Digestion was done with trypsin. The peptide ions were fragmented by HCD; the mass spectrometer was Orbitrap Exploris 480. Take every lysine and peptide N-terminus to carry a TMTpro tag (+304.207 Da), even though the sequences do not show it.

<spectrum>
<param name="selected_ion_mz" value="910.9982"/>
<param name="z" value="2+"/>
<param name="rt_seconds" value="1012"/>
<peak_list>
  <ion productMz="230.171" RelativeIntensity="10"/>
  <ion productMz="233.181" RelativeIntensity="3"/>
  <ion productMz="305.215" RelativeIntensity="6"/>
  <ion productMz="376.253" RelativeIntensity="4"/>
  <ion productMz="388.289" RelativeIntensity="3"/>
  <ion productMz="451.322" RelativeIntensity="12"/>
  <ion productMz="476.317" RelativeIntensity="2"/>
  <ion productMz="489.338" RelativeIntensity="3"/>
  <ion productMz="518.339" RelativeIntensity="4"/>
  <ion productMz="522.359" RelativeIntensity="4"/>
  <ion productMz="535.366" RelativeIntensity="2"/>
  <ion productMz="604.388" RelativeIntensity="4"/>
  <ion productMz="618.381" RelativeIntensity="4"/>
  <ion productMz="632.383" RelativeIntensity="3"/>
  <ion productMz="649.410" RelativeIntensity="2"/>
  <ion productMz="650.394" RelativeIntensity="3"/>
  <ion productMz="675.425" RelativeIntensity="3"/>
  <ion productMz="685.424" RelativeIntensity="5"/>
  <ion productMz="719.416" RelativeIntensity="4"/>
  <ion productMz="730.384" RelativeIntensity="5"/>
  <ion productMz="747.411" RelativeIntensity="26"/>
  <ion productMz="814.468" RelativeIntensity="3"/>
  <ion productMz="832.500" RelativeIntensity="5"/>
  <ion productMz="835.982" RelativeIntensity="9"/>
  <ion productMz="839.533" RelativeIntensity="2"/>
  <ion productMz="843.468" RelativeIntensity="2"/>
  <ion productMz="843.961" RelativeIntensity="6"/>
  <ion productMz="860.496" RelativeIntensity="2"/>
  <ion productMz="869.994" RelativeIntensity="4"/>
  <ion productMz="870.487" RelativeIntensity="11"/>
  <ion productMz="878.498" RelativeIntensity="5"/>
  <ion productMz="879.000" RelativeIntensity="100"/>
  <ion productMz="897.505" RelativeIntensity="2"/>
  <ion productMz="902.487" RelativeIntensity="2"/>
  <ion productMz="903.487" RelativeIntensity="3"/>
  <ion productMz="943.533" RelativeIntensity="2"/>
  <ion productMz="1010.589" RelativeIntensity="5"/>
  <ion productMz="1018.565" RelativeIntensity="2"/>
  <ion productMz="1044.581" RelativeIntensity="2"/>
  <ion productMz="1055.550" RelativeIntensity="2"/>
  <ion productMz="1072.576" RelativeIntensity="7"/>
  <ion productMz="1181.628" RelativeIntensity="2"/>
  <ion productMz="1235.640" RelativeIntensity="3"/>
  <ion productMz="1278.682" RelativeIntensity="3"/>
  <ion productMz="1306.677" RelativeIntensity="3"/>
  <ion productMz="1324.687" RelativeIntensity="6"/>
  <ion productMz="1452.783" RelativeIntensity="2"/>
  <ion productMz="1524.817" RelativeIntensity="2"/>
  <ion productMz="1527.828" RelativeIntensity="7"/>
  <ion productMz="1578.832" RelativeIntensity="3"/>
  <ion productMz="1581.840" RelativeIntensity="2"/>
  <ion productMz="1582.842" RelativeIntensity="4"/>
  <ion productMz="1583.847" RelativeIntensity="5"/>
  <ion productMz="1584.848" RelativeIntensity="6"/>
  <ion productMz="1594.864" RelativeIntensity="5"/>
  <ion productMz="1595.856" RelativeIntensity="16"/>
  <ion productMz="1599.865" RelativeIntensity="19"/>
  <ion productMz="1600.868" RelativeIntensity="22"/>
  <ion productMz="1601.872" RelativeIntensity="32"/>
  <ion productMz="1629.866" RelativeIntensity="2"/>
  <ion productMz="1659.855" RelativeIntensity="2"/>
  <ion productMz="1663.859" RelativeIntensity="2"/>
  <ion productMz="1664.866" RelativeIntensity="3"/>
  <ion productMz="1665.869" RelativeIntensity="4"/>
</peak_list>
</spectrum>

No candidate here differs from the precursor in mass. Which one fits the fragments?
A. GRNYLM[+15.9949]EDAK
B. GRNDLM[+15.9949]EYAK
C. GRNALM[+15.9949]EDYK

B: GRNDLM[+15.9949]EYAK. The counts of b and y ions that match are 6 for A, 9 for B and 4 for C.

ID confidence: confident
Annotation:
451.322 y1+ +K
522.359 y2+ +A
685.424 y3+ +Y
814.468 y4+ +E
730.384 y9++
518.339 b2+ +GR
632.383 b3+ +N
747.411 b4+ +D
860.496 b5+ +L
897.505 y5-CH4SO+
1010.589 y6-CH4SO+
843.468 b5-NH3+
943.533 b6-CH4SO+
1072.576 b7-CH4SO+
1235.640 b8-CH4SO+
1306.677 b9-CH4SO+
604.388 a3+
719.416 a4+
832.500 a5+
879.000 prec-CH4SO++
902.487 prec-NH3++
305.215 tag ion